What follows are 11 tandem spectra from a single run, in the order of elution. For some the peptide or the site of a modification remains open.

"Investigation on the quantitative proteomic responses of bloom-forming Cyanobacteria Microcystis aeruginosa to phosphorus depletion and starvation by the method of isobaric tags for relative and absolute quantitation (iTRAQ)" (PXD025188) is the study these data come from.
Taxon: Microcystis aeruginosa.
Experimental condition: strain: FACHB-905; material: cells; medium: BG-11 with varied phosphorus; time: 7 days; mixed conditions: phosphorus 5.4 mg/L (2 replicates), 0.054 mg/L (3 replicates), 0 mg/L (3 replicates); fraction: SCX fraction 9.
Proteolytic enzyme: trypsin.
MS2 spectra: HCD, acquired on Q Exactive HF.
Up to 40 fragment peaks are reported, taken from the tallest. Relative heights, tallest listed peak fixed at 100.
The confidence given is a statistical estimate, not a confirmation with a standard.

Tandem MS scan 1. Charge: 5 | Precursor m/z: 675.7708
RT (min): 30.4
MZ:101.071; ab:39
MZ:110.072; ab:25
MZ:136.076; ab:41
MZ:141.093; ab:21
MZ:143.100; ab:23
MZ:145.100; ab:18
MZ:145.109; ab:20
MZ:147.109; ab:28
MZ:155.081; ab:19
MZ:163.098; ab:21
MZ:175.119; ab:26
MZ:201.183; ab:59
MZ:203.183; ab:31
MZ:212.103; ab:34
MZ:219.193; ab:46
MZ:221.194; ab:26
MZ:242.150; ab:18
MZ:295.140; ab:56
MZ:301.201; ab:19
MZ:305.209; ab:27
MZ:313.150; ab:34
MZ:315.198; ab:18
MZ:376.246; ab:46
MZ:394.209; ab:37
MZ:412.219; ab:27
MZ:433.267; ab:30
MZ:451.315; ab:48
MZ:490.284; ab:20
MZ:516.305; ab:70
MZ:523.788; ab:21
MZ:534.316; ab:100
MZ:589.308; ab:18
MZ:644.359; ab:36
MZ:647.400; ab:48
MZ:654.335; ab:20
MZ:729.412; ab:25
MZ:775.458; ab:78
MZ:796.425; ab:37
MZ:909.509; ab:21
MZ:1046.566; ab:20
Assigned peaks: 451.315 -> y1 +K[iTRAQ8plex], 796.425 -> y4 +C[Carbamidomethyl]NA, 909.509 -> y5 +I, 1046.566 -> y6 +H, 523.788 -> y6²⁺, 644.359 -> y9²⁺ +GLA, 729.412 -> y11²⁺ +GI, 376.246 -> b1 +[iTRAQ8plex]-A, 433.267 -> b2 +G, 534.316 -> b3 +T, 647.400 -> b4 +L, 775.458 -> b5 +Q, 516.305 -> b3-H2O, 155.081 -> internal PG, 212.103 -> internal PGG, 242.150 -> internal LQ, 313.150 -> internal PGGT, 412.219 -> internal PGGTV, 101.071 -> Imm-Q, 110.072 -> Imm-H, 305.209 -> cleaved tag
Best candidate: [iTRAQ8plex]-AGTLQPGGTVVEGTAGNTGIGLAHIC[Carbamidomethyl]NAK[iTRAQ8plex] at M+2
Est. probability: 85%
Close rivals: [iTRAQ8plex]-AGTLQPGGTVVEGTAGN[Deamidated]TGIGLAHIC[Carbamidomethyl]NAK[iTRAQ8plex] at M+1 [5%]
Deamidation and a 13C precursor both add about 1 Da.
Modified residues: an iTRAQ 8-plex tag on the N-terminus, carbamidomethylation on C26 and an iTRAQ 8-plex tag on K29
Share of listed intensity explained: 59%
Bonds covered: 11 of 28
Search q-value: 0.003
Taxon: Microcystis aeruginosa

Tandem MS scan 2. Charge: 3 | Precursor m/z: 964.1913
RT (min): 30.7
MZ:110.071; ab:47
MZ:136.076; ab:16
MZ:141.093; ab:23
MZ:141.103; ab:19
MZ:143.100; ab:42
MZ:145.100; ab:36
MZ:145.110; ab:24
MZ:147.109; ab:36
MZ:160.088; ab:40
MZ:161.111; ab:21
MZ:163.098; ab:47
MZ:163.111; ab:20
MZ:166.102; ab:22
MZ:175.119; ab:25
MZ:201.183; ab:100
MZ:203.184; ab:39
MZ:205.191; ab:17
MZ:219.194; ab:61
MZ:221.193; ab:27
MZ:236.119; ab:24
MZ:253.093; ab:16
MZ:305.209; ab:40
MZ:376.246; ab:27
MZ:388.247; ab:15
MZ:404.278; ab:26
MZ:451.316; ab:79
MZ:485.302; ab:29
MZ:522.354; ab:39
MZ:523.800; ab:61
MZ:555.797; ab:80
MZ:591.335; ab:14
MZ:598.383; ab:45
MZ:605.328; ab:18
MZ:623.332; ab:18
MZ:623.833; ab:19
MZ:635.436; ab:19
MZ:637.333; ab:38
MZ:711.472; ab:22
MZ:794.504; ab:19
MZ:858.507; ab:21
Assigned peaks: 451.316 -> y1 +K[iTRAQ8plex], 522.354 -> y2 +A, 635.436 -> y3 +L, 485.302 -> b2-H2O, 598.383 -> b3-H2O, 711.472 -> b4-H2O, 858.507 -> b5-H2O, 555.797 -> b7-H2O²⁺, 637.333 -> b8-H2O²⁺, 110.071 -> Imm-H, 136.076 -> Imm-Y
Best candidate: [iTRAQ8plex]-TPIIM[Oxidation]HDYLTGGFTANTTLAK[iTRAQ8plex] at M+1
Est. probability: 40%
Close rivals: anything else [60%]

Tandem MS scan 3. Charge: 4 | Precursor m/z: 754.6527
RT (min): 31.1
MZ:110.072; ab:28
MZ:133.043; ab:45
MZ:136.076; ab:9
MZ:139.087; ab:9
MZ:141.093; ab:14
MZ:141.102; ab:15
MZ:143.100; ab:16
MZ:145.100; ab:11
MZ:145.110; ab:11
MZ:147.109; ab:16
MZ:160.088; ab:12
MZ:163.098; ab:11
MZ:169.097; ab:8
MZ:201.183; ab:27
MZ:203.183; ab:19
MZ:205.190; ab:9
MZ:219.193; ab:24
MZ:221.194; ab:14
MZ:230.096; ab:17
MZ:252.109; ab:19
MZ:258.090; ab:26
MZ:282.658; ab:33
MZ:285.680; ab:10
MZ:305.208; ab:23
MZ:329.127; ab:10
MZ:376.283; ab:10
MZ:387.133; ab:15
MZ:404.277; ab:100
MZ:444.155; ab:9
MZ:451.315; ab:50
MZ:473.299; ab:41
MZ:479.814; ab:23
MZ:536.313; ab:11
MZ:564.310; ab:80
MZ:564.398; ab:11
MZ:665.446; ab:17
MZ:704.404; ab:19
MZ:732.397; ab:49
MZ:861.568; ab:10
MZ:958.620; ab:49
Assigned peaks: 451.315 -> y1 +K[iTRAQ8plex], 564.398 -> y2 +I, 665.446 -> y3 +T, 861.568 -> y5 +PV, 958.620 -> y6 +P, 479.814 -> y6²⁺, 404.277 -> b1 +[iTRAQ8plex]-V, 564.310 -> b2 +C[Carbamidomethyl], 732.397 -> b4 +PA, 376.283 -> a1, 536.313 -> a2, 704.404 -> a4, 141.102 -> internal PA-CO, 169.097 -> internal PA, 230.096 -> internal C[Carbamidomethyl]P-CO, 252.109 -> internal HN, 258.090 -> internal C[Carbamidomethyl]P, 329.127 -> internal C[Carbamidomethyl]PA, 387.133 -> internal PC[Carbamidomethyl]E, 444.155 -> internal PC[Carbamidomethyl]EG, 110.072 -> Imm-H, 133.043 -> Imm-C(cam), 305.208 -> cleaved tag
Best candidate: [iTRAQ8plex]-VC[Carbamidomethyl]PAPC[Carbamidomethyl]EGSC[Carbamidomethyl]VLGIHNPPVTIK[iTRAQ8plex] at M+2
Est. probability: 80%
Close rivals: [iTRAQ8plex]-VC[Carbamidomethyl]PAPC[Carbamidomethyl]EGSC[Carbamidomethyl]VLGIHN[Deamidated]PPVTIK[iTRAQ8plex] at M+1 [5%]
Deamidation and a 13C precursor both add about 1 Da.
Taxon: Microcystis aeruginosa

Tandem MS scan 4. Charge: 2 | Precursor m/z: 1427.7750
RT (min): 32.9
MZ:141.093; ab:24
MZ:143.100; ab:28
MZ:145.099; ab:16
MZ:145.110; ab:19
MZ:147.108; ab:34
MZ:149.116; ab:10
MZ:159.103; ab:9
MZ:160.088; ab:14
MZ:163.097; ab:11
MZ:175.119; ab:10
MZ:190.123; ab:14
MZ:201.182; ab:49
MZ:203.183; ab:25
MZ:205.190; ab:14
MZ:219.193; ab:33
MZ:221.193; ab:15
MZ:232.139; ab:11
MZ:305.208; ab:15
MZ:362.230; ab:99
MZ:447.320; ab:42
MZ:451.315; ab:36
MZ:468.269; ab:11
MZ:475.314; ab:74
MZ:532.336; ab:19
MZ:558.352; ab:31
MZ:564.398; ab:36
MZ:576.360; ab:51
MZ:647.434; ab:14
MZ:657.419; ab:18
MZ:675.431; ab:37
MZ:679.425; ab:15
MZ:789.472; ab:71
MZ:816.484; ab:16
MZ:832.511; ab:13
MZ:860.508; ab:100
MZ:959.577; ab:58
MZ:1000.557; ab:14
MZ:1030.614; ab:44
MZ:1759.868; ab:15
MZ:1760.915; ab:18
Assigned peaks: 451.315 -> y1 +K[iTRAQ8plex], 564.398 -> y2 +L, 679.425 -> y3 +D, 816.484 -> y4 +H, 362.230 -> b1 +[iTRAQ8plex]-G, 475.314 -> b2 +I, 576.360 -> b3 +T, 675.431 -> b4 +V, 789.472 -> b5 +N, 860.508 -> b6 +A, 959.577 -> b7 +V, 1030.614 -> b8 +A, 558.352 -> b3-H2O, 657.419 -> b4-H2O, 447.320 -> a2, 647.434 -> a4, 832.511 -> a6, 305.208 -> cleaved tag
Best candidate: [iTRAQ8plex]-GITVNAVAPGFIETDM[Oxidation]THDLK[iTRAQ8plex] at M+1
Est. probability: 95%
Modified residues: an iTRAQ 8-plex tag on the N-terminus, oxidation on M16 and an iTRAQ 8-plex tag on K21
Share of listed intensity explained: 65%
Bonds covered: 12 of 20
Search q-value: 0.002
Taxon: Microcystis aeruginosa

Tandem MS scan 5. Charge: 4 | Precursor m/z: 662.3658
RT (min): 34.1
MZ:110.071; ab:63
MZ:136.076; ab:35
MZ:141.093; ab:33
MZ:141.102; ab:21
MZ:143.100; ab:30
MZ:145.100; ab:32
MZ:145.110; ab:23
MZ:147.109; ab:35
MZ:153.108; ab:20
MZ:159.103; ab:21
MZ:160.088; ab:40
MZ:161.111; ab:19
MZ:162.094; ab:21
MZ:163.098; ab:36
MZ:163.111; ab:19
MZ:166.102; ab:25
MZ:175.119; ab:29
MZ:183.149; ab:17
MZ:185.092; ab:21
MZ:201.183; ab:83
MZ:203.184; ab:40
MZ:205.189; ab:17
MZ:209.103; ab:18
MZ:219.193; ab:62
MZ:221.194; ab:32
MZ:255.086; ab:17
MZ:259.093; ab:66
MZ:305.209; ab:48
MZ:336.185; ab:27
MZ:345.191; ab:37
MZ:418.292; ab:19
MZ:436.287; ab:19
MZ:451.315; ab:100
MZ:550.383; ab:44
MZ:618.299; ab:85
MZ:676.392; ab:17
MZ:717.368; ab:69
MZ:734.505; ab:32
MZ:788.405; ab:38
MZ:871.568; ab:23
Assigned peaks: 451.315 -> y1 +K[iTRAQ8plex], 550.383 -> y2 +V, 734.505 -> y4 +AI, 871.568 -> y5 +H, 436.287 -> y5²⁺, 618.299 -> b3 +[iTRAQ8plex]-TN[Ammonia-loss]D, 717.368 -> b4 +V, 788.405 -> b5 +A, 110.071 -> Imm-H, 305.209 -> cleaved tag
Best candidate: [iTRAQ8plex]-TN[Ammonia-loss]DVAGDGTTTATVLAHAIVK[iTRAQ8plex]
Est. probability: 40%
Close rivals: anything else [60%]

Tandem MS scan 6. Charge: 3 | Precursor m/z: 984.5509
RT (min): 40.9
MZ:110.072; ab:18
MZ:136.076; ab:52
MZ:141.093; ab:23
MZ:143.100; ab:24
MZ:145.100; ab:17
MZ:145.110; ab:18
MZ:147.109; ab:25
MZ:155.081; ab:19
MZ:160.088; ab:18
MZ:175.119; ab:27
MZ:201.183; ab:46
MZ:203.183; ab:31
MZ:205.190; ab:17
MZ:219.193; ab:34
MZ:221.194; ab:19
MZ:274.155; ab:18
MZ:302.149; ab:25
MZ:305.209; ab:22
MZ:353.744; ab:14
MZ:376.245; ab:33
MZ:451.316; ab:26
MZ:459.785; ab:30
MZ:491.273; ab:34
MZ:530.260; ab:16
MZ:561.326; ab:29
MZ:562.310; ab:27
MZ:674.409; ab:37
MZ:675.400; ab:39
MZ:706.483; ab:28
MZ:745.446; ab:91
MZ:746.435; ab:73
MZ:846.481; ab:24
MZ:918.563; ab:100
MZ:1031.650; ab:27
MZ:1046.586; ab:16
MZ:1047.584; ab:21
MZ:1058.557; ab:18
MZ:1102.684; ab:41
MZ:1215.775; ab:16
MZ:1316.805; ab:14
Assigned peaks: 175.119 -> y1 +R, 706.483 -> y3 +K[iTRAQ8plex]V, 353.744 -> y3²⁺, 918.563 -> y5 +PD, 459.785 -> y5²⁺, 1031.650 -> y6 +I, 1102.684 -> y7 +A, 1215.775 -> y8 +L, 1316.805 -> y9 +T, 376.245 -> b1 +[iTRAQ8plex]-A, 491.273 -> b2 +N[Deamidated], 562.310 -> b3 +A, 675.400 -> b4 +I, 746.435 -> b5 +A, 1047.584 -> b8 +PGF, 1046.586 -> y16-NH3²⁺, 155.081 -> internal PG, 302.149 -> internal PGF, 305.209 -> cleaved tag
Best candidate: [iTRAQ8plex]-AN[Deamidated]AIAPGFINTEMTLAIPDK[iTRAQ8plex]VR
Est. probability: 75%
Close rivals: [iTRAQ8plex]-ANAIAPGFIN[Deamidated]TEMTLAIPDK[iTRAQ8plex]VR [10%]; [iTRAQ8plex]-ANAIAPGFINTEMTLAIPDK[iTRAQ8plex]VR at M+1 [5%]
Taxon: Microcystis aeruginosa

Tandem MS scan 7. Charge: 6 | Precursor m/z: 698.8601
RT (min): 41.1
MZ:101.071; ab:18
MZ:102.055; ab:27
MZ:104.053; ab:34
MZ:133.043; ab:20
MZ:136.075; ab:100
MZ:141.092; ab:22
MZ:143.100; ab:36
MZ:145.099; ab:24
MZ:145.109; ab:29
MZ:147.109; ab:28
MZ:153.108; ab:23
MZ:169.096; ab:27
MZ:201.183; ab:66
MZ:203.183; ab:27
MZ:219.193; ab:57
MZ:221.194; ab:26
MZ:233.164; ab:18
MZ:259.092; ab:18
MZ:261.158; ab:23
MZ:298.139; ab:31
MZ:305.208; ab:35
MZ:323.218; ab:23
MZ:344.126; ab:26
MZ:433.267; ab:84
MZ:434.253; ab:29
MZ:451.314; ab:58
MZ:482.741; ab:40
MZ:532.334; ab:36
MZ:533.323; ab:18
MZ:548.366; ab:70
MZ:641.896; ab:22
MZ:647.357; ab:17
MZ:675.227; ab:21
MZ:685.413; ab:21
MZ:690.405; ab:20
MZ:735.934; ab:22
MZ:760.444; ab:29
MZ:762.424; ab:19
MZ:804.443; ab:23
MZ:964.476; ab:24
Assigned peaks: 451.314 -> y1 +K[iTRAQ8plex], 548.366 -> y2 +P, 641.896 -> y7²⁺, 685.413 -> y8²⁺ +S, 735.934 -> y9²⁺ +T, 433.267 -> b1 +[iTRAQ8plex]-Q, 532.334 -> b2 +V, 690.405 -> b4 +SA, 804.443 -> b5 +N, 964.476 -> b6 +C[Carbamidomethyl], 298.139 -> internal PAE, 344.126 -> internal PMD, 675.227 -> internal PMDSED, 101.071 -> Imm-Q, 102.055 -> Imm-E, 104.053 -> Imm-M, 133.043 -> Imm-C(cam), 136.075 -> Imm-Y, 305.208 -> cleaved tag
Best candidate: [iTRAQ8plex]-QVSANC[Carbamidomethyl]PAEPMDSEDMLFILYTSGSTGK[iTRAQ8plex]PK[iTRAQ8plex] at M+2
Est. probability: 90%
Modified residues: an iTRAQ 8-plex tag on the N-terminus, carbamidomethylation on C6, an iTRAQ 8-plex tag on K28 and an iTRAQ 8-plex tag on K30
Share of listed intensity explained: 54%
Bonds covered: 10 of 29
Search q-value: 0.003
Taxon: Microcystis aeruginosa

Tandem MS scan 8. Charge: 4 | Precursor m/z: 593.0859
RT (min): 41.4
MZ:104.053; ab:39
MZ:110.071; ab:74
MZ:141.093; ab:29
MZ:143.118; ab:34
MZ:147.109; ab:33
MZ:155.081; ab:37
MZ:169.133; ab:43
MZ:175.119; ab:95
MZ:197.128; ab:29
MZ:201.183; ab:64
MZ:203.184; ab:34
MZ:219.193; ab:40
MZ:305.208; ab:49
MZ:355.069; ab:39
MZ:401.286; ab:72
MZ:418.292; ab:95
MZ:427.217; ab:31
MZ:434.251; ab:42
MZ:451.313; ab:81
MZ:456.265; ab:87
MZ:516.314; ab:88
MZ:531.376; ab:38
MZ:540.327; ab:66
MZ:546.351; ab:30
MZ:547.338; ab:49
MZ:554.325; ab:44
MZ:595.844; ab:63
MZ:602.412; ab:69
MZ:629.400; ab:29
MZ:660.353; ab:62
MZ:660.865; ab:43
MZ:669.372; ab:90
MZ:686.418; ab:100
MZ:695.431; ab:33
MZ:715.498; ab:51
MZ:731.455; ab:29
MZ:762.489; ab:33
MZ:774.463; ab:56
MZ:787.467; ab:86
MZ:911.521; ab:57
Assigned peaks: 175.119 -> y1 +R, 401.286 -> y3 +LI, 516.314 -> y4 +D, 629.400 -> y5 +I, 686.418 -> y6 +G, 787.467 -> y7 +T, 418.292 -> b1 +[iTRAQ8plex]-I, 546.351 -> b2 +Q, 774.463 -> b4 +VE, 911.521 -> b5 +H, 456.265 -> b5²⁺, 554.325 -> b7²⁺ +PV, 669.372 -> b9²⁺ +TE, 595.844 -> b8-H2O²⁺, 169.133 -> internal PV-CO, 197.128 -> internal PV, 427.217 -> internal PVTE, 104.053 -> Imm-M, 110.071 -> Imm-H
Best candidate: [iTRAQ8plex]-IQVEHPVTEMITGIDLIR at M+1
Est. probability: 99%
Modified residues: an iTRAQ 8-plex tag on the N-terminus
Share of listed intensity explained: 56%
Bonds covered: 12 of 17
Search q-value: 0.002
Taxon: Microcystis aeruginosa

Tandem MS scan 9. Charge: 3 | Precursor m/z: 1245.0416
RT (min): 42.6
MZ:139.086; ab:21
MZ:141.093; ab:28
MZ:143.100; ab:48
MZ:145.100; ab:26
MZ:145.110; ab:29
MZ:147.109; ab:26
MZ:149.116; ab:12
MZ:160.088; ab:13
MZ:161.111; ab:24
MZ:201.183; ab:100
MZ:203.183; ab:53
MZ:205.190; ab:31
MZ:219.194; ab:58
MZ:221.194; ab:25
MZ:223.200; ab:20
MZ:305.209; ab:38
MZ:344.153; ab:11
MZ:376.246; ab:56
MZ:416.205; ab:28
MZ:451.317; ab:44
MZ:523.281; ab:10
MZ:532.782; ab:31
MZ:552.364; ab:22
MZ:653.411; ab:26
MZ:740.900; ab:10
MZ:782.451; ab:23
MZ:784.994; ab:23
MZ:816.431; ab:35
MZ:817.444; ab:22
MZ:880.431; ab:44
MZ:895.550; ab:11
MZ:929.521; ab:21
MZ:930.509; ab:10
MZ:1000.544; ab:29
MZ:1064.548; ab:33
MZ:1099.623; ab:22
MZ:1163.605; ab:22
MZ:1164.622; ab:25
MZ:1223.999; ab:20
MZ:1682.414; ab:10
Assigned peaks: 451.317 -> y1 +K[iTRAQ8plex], 552.364 -> y2 +T, 653.411 -> y3 +T, 782.451 -> y4 +E, 895.550 -> y5 +L, 784.994 -> y9²⁺, 376.246 -> b1 +[iTRAQ8plex]-A, 523.281 -> b2 +M[Oxidation], 880.431 -> b5 +LED, 1064.548 -> b7 +IA, 1163.605 -> b8 +V, 816.431 -> b5-CH4SO, 929.521 -> b6-CH4SO, 1099.623 -> b8-CH4SO, 344.153 -> internal TGGQ, 305.209 -> cleaved tag
Best candidate: [iTRAQ8plex]-AM[Oxidation]LEDIAVLTGGQVISEDAGLK[iTRAQ8plex]LETTK[iTRAQ8plex] at M+2
Est. probability: 90%
Modified residues: an iTRAQ 8-plex tag on the N-terminus, oxidation on M2, an iTRAQ 8-plex tag on K22 and an iTRAQ 8-plex tag on K27
Share of listed intensity explained: 39%
Bonds covered: 11 of 26
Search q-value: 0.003
Taxon: Microcystis aeruginosa

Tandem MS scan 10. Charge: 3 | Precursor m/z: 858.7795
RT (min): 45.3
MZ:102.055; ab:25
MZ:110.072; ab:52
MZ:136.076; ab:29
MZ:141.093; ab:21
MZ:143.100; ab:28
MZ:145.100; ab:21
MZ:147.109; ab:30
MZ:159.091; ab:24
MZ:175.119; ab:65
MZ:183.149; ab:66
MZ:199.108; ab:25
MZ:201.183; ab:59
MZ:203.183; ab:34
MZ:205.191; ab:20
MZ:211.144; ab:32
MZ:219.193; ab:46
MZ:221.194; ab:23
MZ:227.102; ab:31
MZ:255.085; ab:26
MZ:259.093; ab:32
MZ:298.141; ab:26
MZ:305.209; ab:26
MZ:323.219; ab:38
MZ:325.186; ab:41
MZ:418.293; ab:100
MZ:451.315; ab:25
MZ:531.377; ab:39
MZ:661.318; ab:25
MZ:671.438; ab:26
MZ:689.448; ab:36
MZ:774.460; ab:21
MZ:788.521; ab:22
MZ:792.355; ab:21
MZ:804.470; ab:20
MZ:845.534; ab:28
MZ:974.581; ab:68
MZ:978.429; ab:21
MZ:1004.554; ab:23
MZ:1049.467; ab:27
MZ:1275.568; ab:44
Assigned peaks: 175.119 -> y1 +R, 661.318 -> y4 +WYH, 792.355 -> y5 +M, 978.429 -> y6 +W, 1049.467 -> y7 +A, 1275.568 -> y9 +PE, 418.293 -> b1 +[iTRAQ8plex]-L, 531.377 -> b2 +L, 689.448 -> b4 +GT, 788.521 -> b5 +V, 845.534 -> b6 +G, 974.581 -> b7 +E, 671.438 -> b4-H2O, 183.149 -> internal PI-CO, 199.108 -> internal EP-CO, 211.144 -> internal PI, 227.102 -> internal EP, 325.186 -> internal PIN, 102.055 -> Imm-E, 110.072 -> Imm-H, 136.076 -> Imm-Y, 159.091 -> Imm-W, 305.209 -> cleaved tag
Best candidate: [iTRAQ8plex]-LLGTVGEPINPEAWMWYHR at M+1
Est. probability: 95%
Close rivals: [iTRAQ8plex]-LLGTVGEPIN[Deamidated]PEAWMWYHR [5%]
Deamidation and a 13C precursor both add about 1 Da.
Modified residues: an iTRAQ 8-plex tag on the N-terminus
Share of listed intensity explained: 64%
Bonds covered: 12 of 18
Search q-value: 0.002
Taxon: Microcystis aeruginosa

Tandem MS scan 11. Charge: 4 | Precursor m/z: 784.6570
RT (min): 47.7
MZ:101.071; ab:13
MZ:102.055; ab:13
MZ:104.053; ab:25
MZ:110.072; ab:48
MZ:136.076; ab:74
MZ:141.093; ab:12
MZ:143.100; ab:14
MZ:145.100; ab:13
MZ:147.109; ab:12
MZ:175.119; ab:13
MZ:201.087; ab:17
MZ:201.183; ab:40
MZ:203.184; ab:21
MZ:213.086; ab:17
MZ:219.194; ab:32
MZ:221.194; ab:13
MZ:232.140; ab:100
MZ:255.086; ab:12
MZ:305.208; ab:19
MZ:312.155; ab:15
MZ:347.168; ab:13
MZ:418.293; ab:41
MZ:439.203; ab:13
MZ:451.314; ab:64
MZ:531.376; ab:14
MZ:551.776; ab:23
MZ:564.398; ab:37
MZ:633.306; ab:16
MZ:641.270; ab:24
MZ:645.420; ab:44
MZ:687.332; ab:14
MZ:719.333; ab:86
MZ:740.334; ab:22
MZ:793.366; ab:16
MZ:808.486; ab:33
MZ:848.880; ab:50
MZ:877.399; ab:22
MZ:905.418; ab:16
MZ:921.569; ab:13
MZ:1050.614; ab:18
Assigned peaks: 451.314 -> y1 +K[iTRAQ8plex], 564.398 -> y2 +L, 551.776 -> b7²⁺, 633.306 -> b8²⁺ +Y, 719.333 -> b10²⁺ +GD, 848.880 -> b12²⁺ +MQ, 905.418 -> b13²⁺ +L, 101.071 -> Imm-Q, 102.055 -> Imm-E, 104.053 -> Imm-M, 110.072 -> Imm-H, 136.076 -> Imm-Y, 305.208 -> cleaved tag
Best candidate: [iTRAQ8plex]-M[Oxidation]VHN[Deamidated]GIEYGDMQLIAEAYDVLK[iTRAQ8plex] at M+1
Est. probability: 65%
Close rivals: anything else [35%]